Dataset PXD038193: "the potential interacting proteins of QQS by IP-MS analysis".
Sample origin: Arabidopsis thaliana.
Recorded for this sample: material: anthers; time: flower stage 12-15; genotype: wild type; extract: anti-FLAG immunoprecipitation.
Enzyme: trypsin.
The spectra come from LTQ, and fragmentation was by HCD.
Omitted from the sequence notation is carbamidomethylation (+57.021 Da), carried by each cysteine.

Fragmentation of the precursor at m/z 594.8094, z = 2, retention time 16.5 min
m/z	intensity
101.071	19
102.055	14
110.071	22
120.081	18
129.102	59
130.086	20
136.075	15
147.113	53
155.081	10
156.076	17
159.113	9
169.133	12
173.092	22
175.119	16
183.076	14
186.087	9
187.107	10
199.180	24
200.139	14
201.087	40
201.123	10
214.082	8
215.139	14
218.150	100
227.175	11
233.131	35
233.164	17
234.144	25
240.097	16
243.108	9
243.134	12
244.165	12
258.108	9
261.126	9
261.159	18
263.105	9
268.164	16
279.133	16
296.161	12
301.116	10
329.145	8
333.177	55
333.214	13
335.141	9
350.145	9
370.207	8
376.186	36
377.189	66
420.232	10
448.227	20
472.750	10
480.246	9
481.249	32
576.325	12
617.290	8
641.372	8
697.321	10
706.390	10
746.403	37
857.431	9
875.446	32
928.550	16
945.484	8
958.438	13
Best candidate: EAIEGNEIVSK
Assignment confidence: 0.99
Elemental formula: C50H85N13O20
Calculated monoisotopic mass: 1187.6034 Da
Share of listed intensity explained: 29%
Cleavages seen: 6 of 10
Measured neutral mass: 1187.604 Da
Order taken from the database: E1-A2, G5-I8
Annotated peaks:
101.071	19	?
102.055	14	a1
110.071	22	?
120.081	18	?
129.102	59	y1-H2O
130.086	20	y1-NH3
136.075	15	?
147.113	53	y1
155.081	10	?
156.076	17	?
159.113	9	?
169.133	12	?
173.092	22	a2
175.119	16	?
183.076	14	b2-H2O
186.087	9	?
187.107	10	?
199.180	24	?
200.139	14	?
201.087	40	b2
201.123	10	?
214.082	8	?
215.139	14	?
218.150	100	?
227.175	11	?
233.131	35	?
233.164	17	?
234.144	25	y2
240.097	16	?
243.108	9	?
243.134	12	?
244.165	12	?
258.108	9	?
261.126	9	?
261.159	18	?
263.105	9	?
268.164	16	?
279.133	16	?
296.161	12	b3-H2O
301.116	10	internal EGN
329.145	8	?
333.177	55	?
333.214	13	y3
335.141	9	?
350.145	9	?
370.207	8	?
376.186	36	?
377.189	66	?
420.232	10	?
448.227	20	?
472.750	10	?
480.246	9	?
481.249	32	?
576.325	12	?
617.290	8	?
641.372	8	?
697.321	10	?
706.390	10	?
746.403	37	y7
857.431	9	y8-H2O
875.446	32	y8
928.550	16	?
945.484	8	?
958.438	13	?